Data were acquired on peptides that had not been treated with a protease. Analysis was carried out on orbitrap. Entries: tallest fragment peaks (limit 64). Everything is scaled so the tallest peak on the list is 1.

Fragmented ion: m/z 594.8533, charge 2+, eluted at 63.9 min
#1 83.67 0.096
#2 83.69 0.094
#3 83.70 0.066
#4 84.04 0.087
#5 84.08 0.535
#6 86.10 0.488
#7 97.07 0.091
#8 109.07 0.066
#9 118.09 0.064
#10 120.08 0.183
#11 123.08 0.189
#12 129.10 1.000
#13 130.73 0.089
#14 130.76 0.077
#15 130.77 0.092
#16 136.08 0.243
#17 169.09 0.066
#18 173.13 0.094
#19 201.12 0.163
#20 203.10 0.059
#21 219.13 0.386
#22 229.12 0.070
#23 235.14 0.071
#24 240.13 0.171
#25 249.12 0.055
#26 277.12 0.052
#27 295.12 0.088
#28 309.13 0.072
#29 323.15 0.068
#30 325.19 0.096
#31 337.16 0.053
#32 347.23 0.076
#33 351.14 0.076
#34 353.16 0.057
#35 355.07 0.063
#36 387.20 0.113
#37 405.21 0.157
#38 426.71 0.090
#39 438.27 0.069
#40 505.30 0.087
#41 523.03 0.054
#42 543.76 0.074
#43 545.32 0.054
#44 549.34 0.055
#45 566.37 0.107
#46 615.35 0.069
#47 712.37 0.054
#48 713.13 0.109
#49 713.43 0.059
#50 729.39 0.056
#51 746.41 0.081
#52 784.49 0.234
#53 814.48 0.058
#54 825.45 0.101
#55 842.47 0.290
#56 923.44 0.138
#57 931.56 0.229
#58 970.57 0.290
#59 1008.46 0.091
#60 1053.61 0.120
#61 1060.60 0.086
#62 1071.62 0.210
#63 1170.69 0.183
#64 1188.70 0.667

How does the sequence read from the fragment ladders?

The precursor's neutral mass is 1187.692 Da, given m/z 594.8533 and charge 2+.

We read the y series from the C-terminus, starting from water plus a proton (19.018):
y1 118.09: +99.07 = V
y2 219.13: +101.04 = T
y3 347.23: +128.10 = K
y? 784.49: +437.26 = a gap of unknown composition
y? 931.56: +147.07 = F
y? 1060.60: +129.04 = E
Last y -> MH+ (whole peptide): 128.10 = K

b ions read from the N-terminal end; the starting point is a proton (1.007):
b? 405.21: +404.20 = a gap of unknown composition
b? 615.35: +210.14 = possibly L/I + P (order not shown)
b? 729.39: +114.04 = N
b? 842.47: +113.08 = L/I
b? 970.57: +128.10 = K
b? 1071.62: +101.05 = T
Going from the last b ion to the whole peptide (MH+ minus water): 99.07 = V

What the steps support is KEF<210.14>NLKTV; they leave the rest open. Read L as L or I.

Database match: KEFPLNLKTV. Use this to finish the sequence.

210.14: PL, 210.137 by calculation
Whole peptide: calculated 1187.691 Da, measured 1187.692.

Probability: 99%
Ions assigned: 84.04 = immonium E-H2O | 84.08 = immonium K-NH3 | 86.10 = immonium L/I | 118.09 = y1 | 120.08 = immonium F | 201.12 = y2-H2O | 219.13 = y2 | 240.13 = b2-H2O | 325.19 = internal-PLN | 347.23 = y3 | 387.20 = b3-H2O | 405.21 = b3 | 438.27 = internal-PLNL | 566.37 = internal-PLNLK | 615.35 = b5 | 712.37 = b6-NH3 | 729.39 = b6 | 784.49 = y7 | 814.48 = a7 | 825.45 = b7-NH3 | 842.47 = b7 | 931.56 = y8 | 970.57 = b8 | 1053.61 = b9-H2O | 1060.60 = y9 | 1071.62 = b9 | 1188.70 = precursor